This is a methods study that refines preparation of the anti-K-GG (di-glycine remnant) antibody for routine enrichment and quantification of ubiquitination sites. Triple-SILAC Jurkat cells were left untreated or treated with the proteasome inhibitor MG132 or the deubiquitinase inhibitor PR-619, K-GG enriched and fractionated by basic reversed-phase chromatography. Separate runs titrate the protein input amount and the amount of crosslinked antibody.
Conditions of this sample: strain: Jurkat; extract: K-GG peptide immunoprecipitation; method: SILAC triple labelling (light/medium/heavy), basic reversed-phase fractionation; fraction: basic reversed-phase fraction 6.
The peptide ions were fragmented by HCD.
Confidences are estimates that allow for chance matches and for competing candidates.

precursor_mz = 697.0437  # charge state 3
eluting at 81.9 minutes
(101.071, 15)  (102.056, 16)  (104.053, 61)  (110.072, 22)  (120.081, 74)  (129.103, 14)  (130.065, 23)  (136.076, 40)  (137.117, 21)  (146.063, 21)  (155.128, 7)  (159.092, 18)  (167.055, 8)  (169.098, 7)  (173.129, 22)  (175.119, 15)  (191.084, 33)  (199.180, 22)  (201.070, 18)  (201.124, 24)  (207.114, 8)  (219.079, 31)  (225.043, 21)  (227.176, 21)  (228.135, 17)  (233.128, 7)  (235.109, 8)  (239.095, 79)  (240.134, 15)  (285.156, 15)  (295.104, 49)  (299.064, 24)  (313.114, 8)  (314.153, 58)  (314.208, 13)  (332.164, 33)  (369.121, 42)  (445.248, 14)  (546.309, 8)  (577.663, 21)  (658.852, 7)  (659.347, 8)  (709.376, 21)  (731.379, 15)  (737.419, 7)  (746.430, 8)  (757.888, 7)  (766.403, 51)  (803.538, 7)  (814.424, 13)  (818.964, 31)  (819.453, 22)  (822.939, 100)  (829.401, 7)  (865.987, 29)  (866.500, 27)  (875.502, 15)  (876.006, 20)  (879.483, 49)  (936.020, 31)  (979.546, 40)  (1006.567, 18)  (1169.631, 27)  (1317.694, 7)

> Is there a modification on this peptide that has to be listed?
No modifications to list.

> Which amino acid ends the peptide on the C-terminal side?
R (arginine).

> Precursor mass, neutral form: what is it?
2088.109 Da; that is (m/z − 1.00728) times 3.

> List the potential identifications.
MSLIINTFYSNKEIFLR, very high

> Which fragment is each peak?
- imm(E), 102.056
- imm(M), 104.053
- imm(F), 120.081
- imm(Y), 136.076
- SL-CO internal, 173.129
- y1, 175.119
- a2, 191.084
- LI-CO internal, 199.180
- b2-H2O, 201.070
- SL internal, 201.124
- b2, 219.079
- LI internal, 227.176
- IN internal, 228.135
- b3-H2O, 314.153
- SLI internal, 314.208
- b3, 332.164
- b4, 445.248
- y10^2+, 658.852
- y11^2+, 709.376
- y12-NH3^2+, 757.888
- y12^2+, 766.403
- y13-NH3^2+, 814.424
- y13^2+, 822.939
- y14^2+, 879.483
- y15^2+, 936.020
- y16^2+, 979.546
- y8, 1006.567
- y9, 1169.631